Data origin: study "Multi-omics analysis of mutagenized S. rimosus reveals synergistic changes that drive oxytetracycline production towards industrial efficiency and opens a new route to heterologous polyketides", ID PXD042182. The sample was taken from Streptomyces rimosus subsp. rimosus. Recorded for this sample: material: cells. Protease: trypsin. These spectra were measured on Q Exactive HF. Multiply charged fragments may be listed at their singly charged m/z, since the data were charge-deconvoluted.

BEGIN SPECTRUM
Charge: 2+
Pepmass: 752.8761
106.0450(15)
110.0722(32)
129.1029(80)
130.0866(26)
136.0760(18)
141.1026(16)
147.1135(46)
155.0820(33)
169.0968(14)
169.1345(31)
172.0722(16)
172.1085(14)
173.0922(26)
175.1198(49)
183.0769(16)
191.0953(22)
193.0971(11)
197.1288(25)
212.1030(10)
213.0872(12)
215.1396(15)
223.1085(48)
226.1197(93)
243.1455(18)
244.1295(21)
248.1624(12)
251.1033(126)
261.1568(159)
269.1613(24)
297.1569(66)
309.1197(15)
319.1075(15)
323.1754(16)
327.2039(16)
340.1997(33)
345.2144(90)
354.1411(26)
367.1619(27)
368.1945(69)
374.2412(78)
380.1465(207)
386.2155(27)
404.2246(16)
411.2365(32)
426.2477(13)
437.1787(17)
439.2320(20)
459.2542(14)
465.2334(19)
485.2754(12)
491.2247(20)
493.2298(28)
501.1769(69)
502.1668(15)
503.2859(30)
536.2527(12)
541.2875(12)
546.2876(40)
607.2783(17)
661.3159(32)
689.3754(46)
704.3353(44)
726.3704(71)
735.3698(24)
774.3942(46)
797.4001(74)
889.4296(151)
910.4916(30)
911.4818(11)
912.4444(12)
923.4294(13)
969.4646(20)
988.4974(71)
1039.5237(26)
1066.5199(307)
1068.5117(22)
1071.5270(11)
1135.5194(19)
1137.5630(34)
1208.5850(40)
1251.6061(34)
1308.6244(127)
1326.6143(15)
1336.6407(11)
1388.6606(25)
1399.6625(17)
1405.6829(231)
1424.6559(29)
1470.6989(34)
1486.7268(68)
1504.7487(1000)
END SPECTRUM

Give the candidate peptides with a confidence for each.
#1 APGAAAPGGETSTVYR [near certain, 99%]

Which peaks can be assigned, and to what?
136.08: imm Y, 141.10: a2, 169.10: b2, 175.12: y1, 226.12: b3, 269.16: a4, 297.16: b4, 340.20: a5, 368.19: b5, 411.24: a6, 439.23: b6, 912.44: y8, 969.46: y9, 1066.52: y10, 1068.51: b13, 1137.56: y11, 1208.59: y12, 1336.64: y14, 1504.75: precursor

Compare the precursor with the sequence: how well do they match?
The calculated m/z is 752.8732, so the error is +3.9 ppm.

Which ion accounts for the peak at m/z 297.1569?
The signal at m/z 297.1569 corresponds to b4, namely the first 4 residues (APGA), charge 1+.

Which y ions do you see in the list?
y1, y8, y9, y10, y11, y12 and y14.

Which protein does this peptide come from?
DUF6542 domain-containing protein (SRIMR7_14130, A0ABY3YZ15), residues 26 to 41.